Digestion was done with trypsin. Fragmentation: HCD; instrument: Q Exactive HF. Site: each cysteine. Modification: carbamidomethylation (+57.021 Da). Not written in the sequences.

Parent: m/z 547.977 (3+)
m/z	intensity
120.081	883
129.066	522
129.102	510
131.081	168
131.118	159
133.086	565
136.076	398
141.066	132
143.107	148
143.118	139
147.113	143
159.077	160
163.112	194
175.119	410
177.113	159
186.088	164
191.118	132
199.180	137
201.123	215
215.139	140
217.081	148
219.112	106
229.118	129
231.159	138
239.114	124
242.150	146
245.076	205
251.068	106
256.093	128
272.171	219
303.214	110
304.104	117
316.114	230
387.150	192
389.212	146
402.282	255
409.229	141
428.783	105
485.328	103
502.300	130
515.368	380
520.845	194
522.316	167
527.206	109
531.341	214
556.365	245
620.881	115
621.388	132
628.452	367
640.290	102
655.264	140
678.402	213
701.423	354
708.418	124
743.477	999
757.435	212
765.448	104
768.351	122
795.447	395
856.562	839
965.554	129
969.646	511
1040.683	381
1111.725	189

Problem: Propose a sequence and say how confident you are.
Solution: GAGTDEAALIDILVKR, 99%

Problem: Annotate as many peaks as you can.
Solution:
b(2): 129.066
GT-CO internal: 131.081
GT-H2O internal: 141.066
GT internal: 159.077
y(1): 175.119
b(3): 186.088
ID-CO internal: 201.123
TD internal: 217.081
ID internal: 229.118
DE internal: 245.076
y(2): 303.214
DEA internal: 316.114
DEAA internal: 387.150
y(3): 402.282
y(7)++: 428.783
y(8)++: 485.328
y(4): 515.368
y(9)++: 520.845
y(10)++: 556.365
y(11)++: 620.881
y(11)++ M+1: 621.388
y(5): 628.452
b(8)-H2O: 655.264
y(12)++: 678.402
y(6): 743.477
y(14)++: 757.435
b(9)-H2O: 768.351
y(7): 856.562
y(8): 969.646
y(9): 1040.683
y(10): 1111.725